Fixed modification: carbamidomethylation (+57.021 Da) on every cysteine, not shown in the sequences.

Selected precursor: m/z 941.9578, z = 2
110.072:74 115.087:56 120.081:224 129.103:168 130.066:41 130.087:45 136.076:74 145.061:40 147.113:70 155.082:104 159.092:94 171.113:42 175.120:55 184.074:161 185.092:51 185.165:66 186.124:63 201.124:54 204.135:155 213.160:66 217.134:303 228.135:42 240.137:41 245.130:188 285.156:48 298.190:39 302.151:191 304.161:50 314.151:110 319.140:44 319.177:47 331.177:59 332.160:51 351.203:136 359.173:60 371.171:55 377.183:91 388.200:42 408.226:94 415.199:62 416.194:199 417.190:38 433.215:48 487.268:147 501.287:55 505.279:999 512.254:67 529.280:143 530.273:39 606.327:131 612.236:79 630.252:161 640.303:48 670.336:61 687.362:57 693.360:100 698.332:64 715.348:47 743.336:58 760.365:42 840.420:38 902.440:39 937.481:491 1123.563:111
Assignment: SGSPFGNLWPFSTPGFGK, probability 99%
Modified residues: none
Calculated mass: 1881.9050 Da
Mass error: -2.1 ppm
Matched intensity: 71%
Bond coverage: 11 of 17
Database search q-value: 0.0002
Source protein: Extragenic suppressor of kinetochore protein 1 (NCU15835, V5IMC7)
Organism: Neurospora crassa
Residues whose order the peaks leave open: S1-G2, S3-L8
Explained peaks:
110.072 74 ?
115.087 56 ?
120.081 224 imm. F
129.103 168 y1-H2O
130.066 41 ?
130.087 45 y1-NH3
136.076 74 ?
145.061 40 b2
147.113 70 y1
155.082 104 internal PG
159.092 94 imm. W
171.113 42 ?
175.120 55 ?
184.074 161 ?
185.092 51 internal SP
185.165 66 ?
186.124 63 y2-H2O
201.124 54 ?
204.135 155 y2
213.160 66 ?
217.134 303 internal PF-CO
228.135 42 internal NL
240.137 41 ?
245.130 188 internal PF
285.156 48 internal GNL
298.190 39 ?
302.151 191 internal PFG
304.161 50 ?
314.151 110 internal SPF-H2O
319.140 44 internal FGN
319.177 47 ?
331.177 59 ?
332.160 51 internal SPF
351.203 136 y3
359.173 60 internal PGFG
371.171 55 ?
377.183 91 ?
388.200 42 ?
408.226 94 y4
415.199 62 ?
416.194 199 internal PFGN
417.190 38 ?
433.215 48 ?
487.268 147 ?
501.287 55 ?
505.279 999 y5
512.254 67 ?
529.280 143 internal PFGNL
530.273 39 ?
606.327 131 y6
612.236 79 ?
630.252 161 b7-NH3
640.303 48 ?
670.336 61 ?
687.362 57 ?
693.360 100 y7
698.332 64 ?
715.348 47 ?
743.336 58 b8-NH3
760.365 42 b8
840.420 38 y8
902.440 39 ?
937.481 491 y9
1123.563 111 y10

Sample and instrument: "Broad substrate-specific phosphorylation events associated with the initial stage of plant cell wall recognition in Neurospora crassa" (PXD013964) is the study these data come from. The analysed material came from Neurospora crassa. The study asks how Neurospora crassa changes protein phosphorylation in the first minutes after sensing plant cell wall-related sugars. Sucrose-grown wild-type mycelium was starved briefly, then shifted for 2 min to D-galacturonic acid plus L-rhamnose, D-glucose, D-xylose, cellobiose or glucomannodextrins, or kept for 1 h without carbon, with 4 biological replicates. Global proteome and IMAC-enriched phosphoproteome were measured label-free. The sample: strain: FGSC 2489; genotype: wild type; medium: Vogel's salts, pre-grown on 2% sucrose; treatment: cellobiose; dose: 0.5%; time: 2 minute. The digesting enzyme was trypsin. Instrument for these spectra: Q Exactive.